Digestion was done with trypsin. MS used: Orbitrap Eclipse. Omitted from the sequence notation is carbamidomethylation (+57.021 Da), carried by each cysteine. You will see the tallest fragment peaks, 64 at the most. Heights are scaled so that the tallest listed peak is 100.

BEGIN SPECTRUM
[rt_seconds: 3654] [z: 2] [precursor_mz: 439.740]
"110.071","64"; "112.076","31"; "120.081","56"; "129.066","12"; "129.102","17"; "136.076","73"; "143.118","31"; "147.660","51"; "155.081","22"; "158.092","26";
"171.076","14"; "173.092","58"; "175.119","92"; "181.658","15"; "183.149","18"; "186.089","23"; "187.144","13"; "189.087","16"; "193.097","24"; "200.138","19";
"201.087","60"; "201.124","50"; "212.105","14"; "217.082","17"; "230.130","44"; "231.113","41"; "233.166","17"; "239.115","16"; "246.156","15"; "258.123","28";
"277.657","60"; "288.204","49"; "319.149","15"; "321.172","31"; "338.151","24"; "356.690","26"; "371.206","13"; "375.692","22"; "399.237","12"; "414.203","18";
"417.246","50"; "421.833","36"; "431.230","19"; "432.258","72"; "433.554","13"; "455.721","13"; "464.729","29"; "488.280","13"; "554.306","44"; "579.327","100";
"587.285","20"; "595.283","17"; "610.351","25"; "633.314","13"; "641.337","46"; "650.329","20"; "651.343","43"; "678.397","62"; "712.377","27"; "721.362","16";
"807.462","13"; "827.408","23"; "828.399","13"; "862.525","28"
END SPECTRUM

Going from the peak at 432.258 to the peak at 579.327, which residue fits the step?
The spacing of 147.069 matches phenylalanine (F), whose residue mass is 147.068.

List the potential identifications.
AEVFGISR (highly likely, 95%)

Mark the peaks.
* 175.119 = y1 +R
* 432.258 = y4 +GIS
* 579.327 = y5 +F
* 678.397 = y6 +V
* 201.087 = b2 +AE
* 158.092 = y1-NH3
* 173.092 = a2
* 431.230 = precursor-NH3 2+
* 120.081 = Imm-F
Probably mixed in: QFITDASHELR/3 at m/z 439.56, with y2 288.204, y3 417.246, y4 554.306, y5 641.337, y6 712.377, y7 827.408